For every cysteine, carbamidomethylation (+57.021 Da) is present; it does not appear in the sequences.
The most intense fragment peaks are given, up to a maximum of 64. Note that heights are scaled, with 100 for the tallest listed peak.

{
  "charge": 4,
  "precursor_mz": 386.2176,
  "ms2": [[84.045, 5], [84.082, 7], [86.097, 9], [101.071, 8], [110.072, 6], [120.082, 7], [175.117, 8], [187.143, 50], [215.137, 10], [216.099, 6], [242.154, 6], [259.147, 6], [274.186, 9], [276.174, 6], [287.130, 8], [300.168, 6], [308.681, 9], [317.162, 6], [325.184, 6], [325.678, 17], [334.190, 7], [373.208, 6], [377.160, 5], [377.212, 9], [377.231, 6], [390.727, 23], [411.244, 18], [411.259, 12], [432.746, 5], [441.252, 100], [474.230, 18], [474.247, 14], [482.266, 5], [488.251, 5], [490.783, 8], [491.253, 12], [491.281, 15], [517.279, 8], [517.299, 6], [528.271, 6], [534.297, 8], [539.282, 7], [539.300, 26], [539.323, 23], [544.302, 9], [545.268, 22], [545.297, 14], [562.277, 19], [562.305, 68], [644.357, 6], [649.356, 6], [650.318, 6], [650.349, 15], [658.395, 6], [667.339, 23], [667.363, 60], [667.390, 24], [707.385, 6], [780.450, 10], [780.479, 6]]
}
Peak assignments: 175.117 y1 +R | 274.186 y2 +V | 411.244 y3 +H | 539.300 y4 +Q | 667.363 y5 +Q | 334.190 y5²⁺ | 780.450 y6 +L | 390.727 y6²⁺ | 441.252 y7²⁺ +T | 490.783 y8²⁺ +V | 707.385 y12²⁺ | 276.174 b2 +KF | 377.212 b3 +T | 491.253 b4 +N | 562.305 b5 +A | 650.349 y5-NH3 | 325.678 y5-NH3²⁺ | 432.746 y7-NH3²⁺ | 482.266 y8-NH3²⁺ | 517.299 y9-H2O²⁺ | 259.147 b2-NH3 | 474.230 b4-NH3 | 545.268 b5-NH3 | 187.143 internal-TL-CO | 215.137 internal-TL | 216.099 internal-TN | 84.045 immonium Q-NH3 | 86.097 immonium L/I | 101.071 immonium Q | 110.072 immonium H | 120.082 immonium F
Likeliest peptide: KFTNAVTLQQHVR
Certainty: very strong, 99%
Modified residues: none
Chemical formula: C68H112N22O19
Calculated monoisotopic mass: 1540.8474 Da
Precursor mass error: -4.0 ppm
Explained intensity: 67%
Bonds covered: 12 of 12
Protein: Sal-like protein 2 (SALL2, Q9Y467)
Protein positions: 699-711
Neutral mass: 1540.841 Da

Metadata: The origin of the sample is Homo sapiens. Conditions of this sample: material: induced pluripotent stem cells; strain: 32R1-P32. Peptides were generated by digestion with trypsin. MS instrument: TripleTOF 5600.